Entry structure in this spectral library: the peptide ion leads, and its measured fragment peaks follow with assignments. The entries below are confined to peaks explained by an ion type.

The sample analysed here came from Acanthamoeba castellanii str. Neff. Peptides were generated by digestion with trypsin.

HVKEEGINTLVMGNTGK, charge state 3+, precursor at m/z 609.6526
110.07 551 immonium H
129.10 494 y1-H2O
147.11 90 y1
204.13 71 y2
209.14 131 a2
216.10 70 NT internal
237.13 180 b2
305.18 85 y3
476.25 379 y5
607.29 726 y6
680.34 96 b6
706.36 999 y7
793.43 100 b7
819.44 342 y8
845.45 103 y16++
907.47 182 b8
920.49 183 y9
990.50 366 b9-H2O
1034.53 73 y10
1093.60 107 a10
1103.59 143 b10-H2O
1121.59 76 b10
Conf.: 99%